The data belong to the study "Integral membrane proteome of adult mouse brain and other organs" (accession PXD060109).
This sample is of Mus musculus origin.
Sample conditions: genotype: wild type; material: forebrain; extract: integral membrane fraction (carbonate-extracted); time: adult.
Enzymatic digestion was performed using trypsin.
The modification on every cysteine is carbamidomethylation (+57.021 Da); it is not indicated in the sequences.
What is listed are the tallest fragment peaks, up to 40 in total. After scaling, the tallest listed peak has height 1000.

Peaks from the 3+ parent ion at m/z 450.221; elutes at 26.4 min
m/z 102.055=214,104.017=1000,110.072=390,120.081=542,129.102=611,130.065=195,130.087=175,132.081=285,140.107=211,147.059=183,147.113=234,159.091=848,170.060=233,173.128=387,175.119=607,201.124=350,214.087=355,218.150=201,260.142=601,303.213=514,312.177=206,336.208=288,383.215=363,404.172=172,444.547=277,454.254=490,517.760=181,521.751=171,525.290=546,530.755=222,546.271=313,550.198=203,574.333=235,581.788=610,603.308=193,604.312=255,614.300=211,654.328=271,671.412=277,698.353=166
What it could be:
- WAGHDKEAAAHR, firm, 99%
PTMs: none; Molecular formula: C58H85N21O17; Theoretical neutral mass: 1347.6432 Da; Matched intensity: 40%; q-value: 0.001; Taxon: Mus musculus; Observed mass: 1347.641 Da; Cleavage: one end was not made by the enzyme
Explained peaks:
m/z 102.06: Imm-E
m/z 110.07: Imm-H
m/z 159.09: Imm-W
m/z 175.12: y1
m/z 312.18: y2
m/z 383.22: y3
m/z 404.17: b7-NH3++
m/z 444.55: p-NH3+++
m/z 454.25: y4
m/z 517.76: y9++
m/z 525.29: y5
m/z 546.27: y10++
m/z 581.79: y11++
m/z 654.33: y6